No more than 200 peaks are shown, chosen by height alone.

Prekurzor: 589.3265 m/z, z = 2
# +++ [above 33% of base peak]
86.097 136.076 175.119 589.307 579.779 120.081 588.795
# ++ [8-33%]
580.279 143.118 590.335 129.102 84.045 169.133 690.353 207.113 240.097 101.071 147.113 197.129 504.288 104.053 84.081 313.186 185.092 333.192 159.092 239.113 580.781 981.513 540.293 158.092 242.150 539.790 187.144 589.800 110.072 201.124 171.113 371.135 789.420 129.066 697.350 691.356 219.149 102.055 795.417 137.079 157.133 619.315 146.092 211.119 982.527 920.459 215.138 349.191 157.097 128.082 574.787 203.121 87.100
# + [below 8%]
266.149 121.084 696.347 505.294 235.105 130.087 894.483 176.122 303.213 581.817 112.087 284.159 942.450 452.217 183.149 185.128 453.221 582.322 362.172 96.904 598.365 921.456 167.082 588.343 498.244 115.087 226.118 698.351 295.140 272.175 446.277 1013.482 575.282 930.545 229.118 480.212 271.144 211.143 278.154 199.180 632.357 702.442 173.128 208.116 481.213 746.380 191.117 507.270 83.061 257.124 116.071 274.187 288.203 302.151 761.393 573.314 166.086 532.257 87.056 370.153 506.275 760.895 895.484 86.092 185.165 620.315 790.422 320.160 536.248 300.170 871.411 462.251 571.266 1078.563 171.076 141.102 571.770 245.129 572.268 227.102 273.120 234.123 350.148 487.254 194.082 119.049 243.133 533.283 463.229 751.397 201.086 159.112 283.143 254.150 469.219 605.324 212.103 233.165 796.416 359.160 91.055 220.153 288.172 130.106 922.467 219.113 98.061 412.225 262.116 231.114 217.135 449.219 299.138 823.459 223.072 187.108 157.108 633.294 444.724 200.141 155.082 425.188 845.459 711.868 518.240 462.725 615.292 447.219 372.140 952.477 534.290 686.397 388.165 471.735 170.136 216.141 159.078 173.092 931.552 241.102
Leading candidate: VPSVYWIWK
Confidence: very strong, 99%
Close rivals: none in contention
PTMs: none | Elemental formula: C61H84N12O12 | Theoretical neutral mass: 1176.6332 Da | Intensity explained: 26% | Bond coverage: 8 of 8 | Order not fixed by the main ion series: none
Peak identities:
84.081  immonium K-NH3
86.097  immonium L/I
87.100  immonium L/I isotope
129.102  y1-H2O
130.087  y1-NH3
130.106  y1-H2O isotope
136.076  immonium Y
137.079  immonium Y isotope
147.113  y1
159.092  immonium W
169.133  a2
170.136  a2 isotope
197.129  b2
266.149  b3-H2O
284.159  b3
333.192  y2
446.277  y3
449.219  internal-VYW
536.248  internal-SVYW
539.790  y8++
540.293  y8++ isotope
632.357  y4
795.417  y5
796.416  y5 isotope
845.459  b7
894.483  y6
895.484  y6 isotope
981.513  y7
1078.563  y8

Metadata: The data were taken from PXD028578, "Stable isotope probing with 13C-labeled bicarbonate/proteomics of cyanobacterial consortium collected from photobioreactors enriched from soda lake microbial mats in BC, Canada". Protease: trypsin. Fragment spectra were generated by HCD and measured on Q Exactive.